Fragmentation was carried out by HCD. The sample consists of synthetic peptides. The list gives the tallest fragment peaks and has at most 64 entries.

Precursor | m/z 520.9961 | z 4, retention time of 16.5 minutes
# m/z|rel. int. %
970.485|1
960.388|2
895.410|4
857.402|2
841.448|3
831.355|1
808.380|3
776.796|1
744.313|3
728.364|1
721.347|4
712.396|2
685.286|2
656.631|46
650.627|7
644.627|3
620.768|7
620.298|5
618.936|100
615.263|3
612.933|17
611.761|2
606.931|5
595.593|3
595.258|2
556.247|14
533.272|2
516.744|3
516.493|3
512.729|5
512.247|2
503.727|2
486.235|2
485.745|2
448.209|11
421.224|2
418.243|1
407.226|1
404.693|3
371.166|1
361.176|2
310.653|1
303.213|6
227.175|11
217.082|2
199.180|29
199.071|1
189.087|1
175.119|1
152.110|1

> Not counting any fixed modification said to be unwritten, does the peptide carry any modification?
No, nothing to report.

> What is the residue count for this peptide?
18 residues.

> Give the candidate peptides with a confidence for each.
LLAREEEESESSTSDDKR (99%)

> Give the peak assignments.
{"152.11": "y2^2", "175.12": "y1", "189.09": "int. ST", "199.07": "int. ES-H2O", "199.18": "a2", "217.08": "int. ES", "227.18": "b2", "303.21": "y2", "310.65": "y5^2", "361.18": "y6^2", "371.17": "y10^3", "404.69": "y7^2", "418.24": "y3", "421.22": "b7^2", "448.21": "y8^2", "485.75": "b8^2", "503.73": "y9-H2O^2", "512.73": "y9^2", "516.49": "prec-H2O^4", "516.74": "prec-NH3^4", "533.27": "y4", "556.25": "y10^2", "595.26": "y15^3", "595.59": "y15^3 M+1", "611.76": "y11-H2O^2", "618.94": "y16^3", "620.30": "y5", "620.77": "y11^2", "656.63": "y17^3", "685.29": "y12^2", "712.40": "b6", "721.35": "y6", "808.38": "y7", "841.45": "b7", "895.41": "y8", "970.49": "b8"}

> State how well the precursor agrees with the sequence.
Theoretical m/z = 520.9962, thus error = -0.2 ppm.